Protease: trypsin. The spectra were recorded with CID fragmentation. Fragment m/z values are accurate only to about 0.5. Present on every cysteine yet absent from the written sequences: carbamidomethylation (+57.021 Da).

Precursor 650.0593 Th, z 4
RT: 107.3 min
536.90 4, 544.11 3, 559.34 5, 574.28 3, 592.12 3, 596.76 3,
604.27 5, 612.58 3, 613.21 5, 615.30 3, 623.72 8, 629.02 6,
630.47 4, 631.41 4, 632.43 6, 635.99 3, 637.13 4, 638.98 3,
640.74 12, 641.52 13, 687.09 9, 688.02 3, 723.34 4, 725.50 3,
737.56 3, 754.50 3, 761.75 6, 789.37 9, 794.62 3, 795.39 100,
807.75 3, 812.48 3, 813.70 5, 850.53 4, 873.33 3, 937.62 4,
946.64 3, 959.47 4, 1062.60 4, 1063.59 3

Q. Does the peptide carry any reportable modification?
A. Negative.

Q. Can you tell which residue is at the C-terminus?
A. K = lysine.

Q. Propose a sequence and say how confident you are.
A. TLTDQFFDKEPHEMATFGFHAK - 95%

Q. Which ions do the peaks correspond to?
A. 687.09 [y12^2] | 789.37 [y7-18 or y20-18^3]

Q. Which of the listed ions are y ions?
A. y12.

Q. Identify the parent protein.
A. E3 ubiquitin-protein ligase TRIM33 (CGI_10011327, K1QB30), residues 369 to 390; the same sequence is also encoded elsewhere (other genes: 3).